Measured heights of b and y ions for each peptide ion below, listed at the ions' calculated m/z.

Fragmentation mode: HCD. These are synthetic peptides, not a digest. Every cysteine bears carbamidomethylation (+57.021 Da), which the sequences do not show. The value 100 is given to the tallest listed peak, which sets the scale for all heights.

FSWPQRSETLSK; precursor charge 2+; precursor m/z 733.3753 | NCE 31
147.113 29 y1
234.145 58 y2
235.108 8 b2
347.229 12 y3
448.277 8 y4
523.285 54 y9(2+)
616.325 50 y10(2+)
659.841 21 y11(2+)
948.511 4 y8
1018.474 21 b8
1045.564 100 y9
1119.522 25 b9
1231.643 8 y10
1232.606 38 b10
1319.638 17 b11

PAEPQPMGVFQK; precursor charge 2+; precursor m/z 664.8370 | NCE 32
147.113 7 y1
169.097 61 b2
275.171 6 y2
298.140 67 b3
395.193 4 b4
403.715 4 y7(2+)
422.240 17 y3
516.271 17 y9(2+)
521.308 4 y4
523.251 9 b5
578.330 13 y5
709.370 4 y6
751.344 1 b7
806.423 100 y7
808.366 3 b8
907.434 5 b9
934.482 2 y8
1031.534 79 y9
1054.503 2 b10
1160.577 7 y10
1182.561 1 b11
1231.614 7 y11

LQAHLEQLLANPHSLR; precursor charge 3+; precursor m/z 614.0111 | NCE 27
175.119 4 y1
242.150 21 b2
256.651 8 y4(2+)
305.177 46 y5(2+)
313.187 8 b3
362.198 12 y6(2+)
375.235 12 y3
397.717 17 y7(2+)
410.719 25 b7(2+)
450.246 8 b4
454.259 12 y8(2+)
467.261 38 b8(2+)
510.801 4 y9(2+)
512.294 17 y4
523.803 17 b9(2+)
559.322 8 b10(2+)
563.330 8 b5
609.347 100 y5
616.343 4 b11(2+)
639.352 4 y11(2+)
692.373 8 b6
695.894 12 y12(2+)
723.390 42 y6
764.423 17 y13(2+)
794.427 58 y7
799.942 29 y14(2+)
820.431 33 b7
907.511 17 y8
933.515 46 b8
1046.599 8 b9
1117.636 8 b10
1231.679 8 b11

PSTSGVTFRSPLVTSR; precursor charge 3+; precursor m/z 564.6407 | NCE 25
185.092 16 b2
286.140 3 b3
373.172 2 b4
467.243 2 b9(2+)
529.262 2 b6
531.806 2 y9(2+)
582.330 12 y10(2+)
631.864 6 y11(2+)
660.375 22 y12(2+)
672.404 2 y6
703.891 38 y13(2+)
754.415 91 y14(2+)
759.402 4 b15(2+)
797.931 100 y15(2+)

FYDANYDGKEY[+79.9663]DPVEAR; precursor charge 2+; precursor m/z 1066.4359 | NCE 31
175.119 18 y1
246.156 27 y2
311.139 4 b2
375.199 12 y3
426.166 15 b3
571.320 100 y5
622.271 12 y10(2+)
686.347 4 y6
761.317 4 y12(2+)
818.338 7 y13(2+)
853.857 11 y14(2+)
911.370 12 y15(2+)
929.376 12 y7
992.902 4 y16(2+)
1058.419 22 y8
1243.535 19 y10
1358.562 18 y11

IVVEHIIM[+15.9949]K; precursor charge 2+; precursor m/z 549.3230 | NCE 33
147.113 56 y1
213.160 100 b2
294.148 32 y2
312.228 11 b3
329.191 22 y5(2+)
393.713 7 y6(2+)
407.232 31 y3
443.247 45 y7(2+)
492.781 33 y8(2+)
520.316 22 y4
578.330 33 b5
657.375 52 y5
691.414 30 b6
786.418 41 y6
885.486 94 y7
951.533 8 b8
984.555 16 y8